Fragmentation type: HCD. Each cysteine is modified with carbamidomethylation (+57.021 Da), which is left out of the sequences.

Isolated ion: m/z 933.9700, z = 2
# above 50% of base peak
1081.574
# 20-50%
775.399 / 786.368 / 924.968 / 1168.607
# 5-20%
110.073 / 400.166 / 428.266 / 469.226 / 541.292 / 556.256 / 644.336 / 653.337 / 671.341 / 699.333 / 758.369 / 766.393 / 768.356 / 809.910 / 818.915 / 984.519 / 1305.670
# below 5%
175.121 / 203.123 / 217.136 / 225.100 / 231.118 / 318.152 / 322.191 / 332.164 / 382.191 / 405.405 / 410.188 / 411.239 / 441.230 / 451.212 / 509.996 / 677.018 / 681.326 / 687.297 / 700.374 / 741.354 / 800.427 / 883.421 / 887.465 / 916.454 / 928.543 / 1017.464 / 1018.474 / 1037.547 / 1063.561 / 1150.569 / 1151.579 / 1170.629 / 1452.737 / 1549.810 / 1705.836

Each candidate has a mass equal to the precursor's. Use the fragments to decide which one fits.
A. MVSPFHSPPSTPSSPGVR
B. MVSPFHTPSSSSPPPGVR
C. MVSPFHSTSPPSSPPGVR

The answer is MVSPFHSPPSTPSSPGVR, option A.

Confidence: 99%
Marked peaks:
1081.574 → y11
1168.607 → y12
786.368 → b7
924.968 → p-H2O++
775.399 → y15++
818.915 → y16++
699.333 → b6
984.519 → y10
768.356 → b7-H2O
541.292 → y11++
653.337 → y13++
469.226 → int. SPFH
671.341 → a6
758.369 → a7
766.393 → y15-H2O++
1305.670 → y13
110.073 → H immonium
644.336 → y13-H2O++
809.910 → y16-H2O++
428.266 → y4
225.100 → int. HS
382.191 → int. PFH
1063.561 → y11-H2O
175.121 → y1
318.152 → b3
887.465 → y9
800.427 → y8
1151.579 → y12-NH3
332.164 → int. SPF
883.421 → b8
1452.737 → y14
681.326 → b6-H2O
203.123 → a2
231.118 → b2
411.239 → y4-NH3